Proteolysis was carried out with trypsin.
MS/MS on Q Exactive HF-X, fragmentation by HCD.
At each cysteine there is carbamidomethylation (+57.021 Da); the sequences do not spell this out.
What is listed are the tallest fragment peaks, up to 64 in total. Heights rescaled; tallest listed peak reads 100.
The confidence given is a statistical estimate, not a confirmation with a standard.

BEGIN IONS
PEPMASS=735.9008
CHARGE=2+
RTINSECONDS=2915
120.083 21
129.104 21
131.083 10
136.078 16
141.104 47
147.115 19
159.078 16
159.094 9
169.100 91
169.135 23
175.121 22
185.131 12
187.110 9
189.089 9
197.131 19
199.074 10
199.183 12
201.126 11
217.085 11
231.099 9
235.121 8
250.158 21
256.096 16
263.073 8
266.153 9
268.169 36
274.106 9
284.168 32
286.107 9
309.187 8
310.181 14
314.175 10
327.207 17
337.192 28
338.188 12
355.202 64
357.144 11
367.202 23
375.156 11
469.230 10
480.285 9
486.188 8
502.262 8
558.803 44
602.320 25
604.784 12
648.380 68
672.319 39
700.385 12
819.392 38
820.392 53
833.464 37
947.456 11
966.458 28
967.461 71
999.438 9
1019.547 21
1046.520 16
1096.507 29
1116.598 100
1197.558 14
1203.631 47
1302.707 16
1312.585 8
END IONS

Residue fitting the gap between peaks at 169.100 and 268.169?
Delta = 99.069; match: valine (V) (residue mass 99.068).

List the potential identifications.
1) APVSPWGQPALGYK (prob. 0.99)

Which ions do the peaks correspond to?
{"129.104": "y(1)-H2O+", "136.078": "Y immonium", "141.104": "a(2)+", "147.115": "y(1)+", "159.094": "W immonium", "169.100": "b(2)+", "169.135": "int PV-CO", "185.131": "int AL", "187.110": "int VS", "197.131": "int PV", "250.158": "b(3)-H2O+", "268.169": "b(3)+", "310.181": "y(2)+", "327.207": "a(4)+", "337.192": "b(4)-H2O+", "355.202": "b(4)+", "367.202": "y(3)+", "480.285": "y(4)+", "558.803": "y(10)++", "602.320": "y(11)++", "648.380": "y(6)+", "700.385": "y(13)++", "833.464": "y(8)+", "1019.547": "y(9)+", "1116.598": "y(10)+", "1203.631": "y(11)+", "1302.707": "y(12)+"}
Probable co-eluting peptide: ASDTEFFGNYYR (2+, m/z 735.33): b(2)+ 159.078, y(1)+ 175.121, b(3)+ 274.106, y(2)+ 338.188, b(4)+ 375.156, y(5)+ 672.319, y(6)+ 819.392, y(7)+ 966.458